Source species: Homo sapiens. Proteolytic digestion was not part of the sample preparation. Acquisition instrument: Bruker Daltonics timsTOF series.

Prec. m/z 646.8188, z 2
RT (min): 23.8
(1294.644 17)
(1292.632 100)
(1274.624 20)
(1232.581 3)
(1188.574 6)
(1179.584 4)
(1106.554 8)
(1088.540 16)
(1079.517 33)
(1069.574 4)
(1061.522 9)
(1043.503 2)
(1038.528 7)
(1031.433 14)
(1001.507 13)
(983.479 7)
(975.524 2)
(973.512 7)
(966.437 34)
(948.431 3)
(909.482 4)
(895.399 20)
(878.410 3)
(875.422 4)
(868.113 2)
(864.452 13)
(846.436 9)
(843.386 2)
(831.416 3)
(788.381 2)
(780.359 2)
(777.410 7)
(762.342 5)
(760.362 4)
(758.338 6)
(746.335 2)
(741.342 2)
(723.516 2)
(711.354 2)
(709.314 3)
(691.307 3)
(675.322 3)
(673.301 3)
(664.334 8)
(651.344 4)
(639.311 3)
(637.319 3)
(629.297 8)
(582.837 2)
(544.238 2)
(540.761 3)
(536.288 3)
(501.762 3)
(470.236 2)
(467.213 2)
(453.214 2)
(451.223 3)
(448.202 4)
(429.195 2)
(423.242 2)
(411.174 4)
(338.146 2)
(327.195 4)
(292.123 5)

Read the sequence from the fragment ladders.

The neutral mass calculated from the precursor m/z 646.8188 and charge 2+ is 1291.623 Da.

In the y series, reading runs from the C-terminus and begins at water plus a proton (19.018):
y2 292.123: +273.105 = a gap that may be S + W (this step gives no order)
y ion 629.297: +337.174 = an unassigned stretch
y ion 758.338: +129.041 = E
y ion 895.399: +137.061 = H
y ion 966.437: +71.038 = A
y ion 1079.517: +113.080 = L/I
Intact peptide (MH+) less the final y ion: 213.11 = a gap that may be G + R, or N + V (this step gives no order)

b series (read from the N-terminus; start 1.007, a proton):
b ion 327.195: +326.188 = an unassigned stretch
b ion 664.334: +337.139 = an unassigned stretch
b ion 777.410: +113.076 = L/I
b ion 864.452: +87.042 = S
b ion 1001.507: +137.055 = H
b ion 1088.540: +87.033 = S
Delta (MH+ - H2O - last b): 186.08 = W

These steps get as far as <gap 213.11>LAHELSHSW, leaving the gaps open. L is written for L/I.

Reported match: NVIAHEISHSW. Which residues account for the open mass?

The gap of 213.11 is NV, calculated 213.111.
Calculated mass 1291.631 Da; observed 1291.623 Da.

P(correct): 0.99
Peak labels:
292.123	y2
629.297	y5
758.338	y6
895.399	y7
448.202	y7++
966.437	y8
1079.517	y9
327.195	b3
664.334	b6
777.410	b7
864.452	b8
1001.507	b9
1088.540	b10
411.174	y3-H2O
948.431	y8-H2O
846.436	b8-H2O
973.512	a9
1292.632	precursor
338.146	internal AHE
451.223	internal IAHE
467.213	internal HEIS